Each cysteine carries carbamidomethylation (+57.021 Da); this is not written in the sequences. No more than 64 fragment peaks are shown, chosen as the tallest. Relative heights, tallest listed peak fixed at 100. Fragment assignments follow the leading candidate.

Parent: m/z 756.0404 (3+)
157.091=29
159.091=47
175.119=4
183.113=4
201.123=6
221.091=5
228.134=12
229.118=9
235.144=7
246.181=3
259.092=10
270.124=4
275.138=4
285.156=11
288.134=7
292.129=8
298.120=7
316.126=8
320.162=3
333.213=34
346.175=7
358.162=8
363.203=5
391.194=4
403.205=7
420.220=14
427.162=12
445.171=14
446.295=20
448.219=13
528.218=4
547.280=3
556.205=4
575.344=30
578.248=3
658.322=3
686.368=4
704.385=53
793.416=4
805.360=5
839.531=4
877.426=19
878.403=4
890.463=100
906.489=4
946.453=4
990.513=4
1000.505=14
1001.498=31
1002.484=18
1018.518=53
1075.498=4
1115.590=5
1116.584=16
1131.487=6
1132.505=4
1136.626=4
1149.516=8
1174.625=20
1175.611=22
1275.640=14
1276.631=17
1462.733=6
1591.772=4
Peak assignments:
246.181  y2 +VK
333.213  y3 +S
446.295  y4 +L
575.344  y5 +E
704.385  y6 +E
890.463  y7 +W
1018.518  y8 +Q
1174.625  y10 +GV
1275.640  y11 +T
228.134  b3 +GVA
285.156  b4 +G
448.219  b5 +Y
547.280  b6 +V
805.360  b8 +EE
1149.516  b11 +WTG
686.368  y6-H2O
1000.505  y8-H2O
1001.498  y8-NH3
658.322  b7-H2O
183.113  int(LS-H2O)
201.123  int(LS)
221.091  int(GY)
229.118  int(VE)
259.092  int(EE)
270.124  int(WT-H2O)
288.134  int(WT)
292.129  int(AGY)
298.120  int(EW-H2O)
316.126  int(EW)
320.162  int(GYV)
358.162  int(VEE)
391.194  int(VAGY)
427.162  int(EEW-H2O)
445.171  int(EEW)
159.091  imm W
Leading candidate: GVAGYVEEWTGVQWEELSVK
Conf.: 99%
Modifications: none | Precursor mass error: +1.8 ppm | Explained intensity: 72% | Cleavages seen: 15 of 19

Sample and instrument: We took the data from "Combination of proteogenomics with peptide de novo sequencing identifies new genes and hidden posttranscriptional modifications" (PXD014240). Taxon: Sordaria macrospora. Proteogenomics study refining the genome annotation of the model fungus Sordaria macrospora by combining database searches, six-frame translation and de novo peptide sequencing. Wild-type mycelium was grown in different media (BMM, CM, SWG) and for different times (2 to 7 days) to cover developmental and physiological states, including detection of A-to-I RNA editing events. The proteins underwent trypsin digestion.